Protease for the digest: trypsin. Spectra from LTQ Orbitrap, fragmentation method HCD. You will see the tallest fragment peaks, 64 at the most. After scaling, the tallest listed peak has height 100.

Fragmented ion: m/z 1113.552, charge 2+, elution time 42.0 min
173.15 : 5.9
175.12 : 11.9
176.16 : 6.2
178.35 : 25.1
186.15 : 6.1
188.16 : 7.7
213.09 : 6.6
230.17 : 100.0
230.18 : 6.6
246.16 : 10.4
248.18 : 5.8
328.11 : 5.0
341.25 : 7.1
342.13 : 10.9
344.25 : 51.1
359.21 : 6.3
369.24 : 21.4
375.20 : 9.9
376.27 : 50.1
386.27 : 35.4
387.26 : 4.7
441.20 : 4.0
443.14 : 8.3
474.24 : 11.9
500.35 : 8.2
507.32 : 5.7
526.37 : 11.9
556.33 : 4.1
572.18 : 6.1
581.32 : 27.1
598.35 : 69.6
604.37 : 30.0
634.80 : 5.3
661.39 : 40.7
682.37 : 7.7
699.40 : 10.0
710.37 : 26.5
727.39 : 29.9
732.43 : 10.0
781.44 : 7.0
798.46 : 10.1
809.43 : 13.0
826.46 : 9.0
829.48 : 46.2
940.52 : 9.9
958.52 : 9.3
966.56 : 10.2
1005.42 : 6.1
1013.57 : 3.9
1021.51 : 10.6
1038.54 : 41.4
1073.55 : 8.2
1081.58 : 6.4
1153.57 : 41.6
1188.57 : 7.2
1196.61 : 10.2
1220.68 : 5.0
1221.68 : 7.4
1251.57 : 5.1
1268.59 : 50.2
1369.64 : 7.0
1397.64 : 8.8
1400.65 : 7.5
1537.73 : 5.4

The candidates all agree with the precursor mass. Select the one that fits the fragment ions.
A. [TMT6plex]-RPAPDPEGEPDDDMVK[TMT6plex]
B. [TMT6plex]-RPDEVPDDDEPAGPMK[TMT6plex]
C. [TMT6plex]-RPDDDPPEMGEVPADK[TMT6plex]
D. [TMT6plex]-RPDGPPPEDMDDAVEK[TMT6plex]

Chosen: B ([TMT6plex]-RPDEVPDDDEPAGPMK[TMT6plex]).

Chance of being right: 99%
Ion assignments:
213.09: internal PD
230.17: cleaved tag
328.11: internal PDD
342.13: internal PDE
376.27: y1
386.27: b1
441.20: internal PDEV
443.14: internal PDDD
507.32: y2
572.18: internal PDDDE
581.32: b3-NH3
598.35: b3
604.37: y3
634.80: b9++
661.39: y4
699.40: a4
710.37: b4-NH3
727.39: b4
732.43: y5
798.46: a5
809.43: b5-NH3
826.46: b5
829.48: y6
940.52: y7-H2O
958.52: y7
1021.51: b7-NH3
1038.54: b7
1073.55: y8
1153.57: b8
1188.57: y9
1251.57: b9-NH3
1268.59: b9
1369.64: a10
1397.64: b10
1400.65: y11